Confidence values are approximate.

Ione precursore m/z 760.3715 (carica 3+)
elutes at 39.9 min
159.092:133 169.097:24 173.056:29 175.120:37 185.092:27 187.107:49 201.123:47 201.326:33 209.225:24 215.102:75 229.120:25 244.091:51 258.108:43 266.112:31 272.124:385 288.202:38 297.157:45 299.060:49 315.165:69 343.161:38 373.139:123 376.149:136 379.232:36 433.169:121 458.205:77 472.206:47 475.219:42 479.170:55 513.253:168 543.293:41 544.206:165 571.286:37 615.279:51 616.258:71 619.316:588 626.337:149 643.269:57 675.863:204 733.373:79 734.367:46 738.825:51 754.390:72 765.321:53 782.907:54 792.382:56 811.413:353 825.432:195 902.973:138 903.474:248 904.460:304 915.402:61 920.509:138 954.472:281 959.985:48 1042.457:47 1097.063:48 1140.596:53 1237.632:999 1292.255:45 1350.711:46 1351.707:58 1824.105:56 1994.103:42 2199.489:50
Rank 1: VDGAEWGVDLPSVEAQLGSHRG
Reliability: confident
Share of listed intensity explained: 67%; Bonds covered: 14 of 21; Protein's organism: Homo sapiens; Observed mass: 2278.093 Da; Order not fixed by the main ion series: V1-D2, P11-V13, G18-G22
Peaks accounted for: 159.092 is imm(W), 173.056 is internal DG, 185.092 is internal PS, 187.107 is a2, 201.123 is internal DL-CO, 215.102 is b2, 229.120 is internal DL, 244.091 is internal DGA, 258.108 is internal GAE, 272.124 is b3, 315.165 is a4, 343.161 is b4, 458.205 is internal WGVD, 472.206 is b5, 513.253 is y5, 619.316 is y12++, 626.337 is y6, 675.863 is y13++, 733.373 is y14++, 754.390 is y7, 782.907 is y15++, 811.413 is y16++, 825.432 is y8, 904.460 is y17++, 954.472 is y9, 959.985 is y18-H2O++, 1237.632 is y12, 1350.711 is y13, 1351.707 is y13 isotope

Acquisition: Source organism: Homo sapiens. Sample conditions: run type: fraction series; strain: MHCC97H; material: cells; health: hepatocellular carcinoma; method: Q Exactive, data-dependent LC-MS/MS; fraction: fraction 6. MS2 fragmentation method: HCD.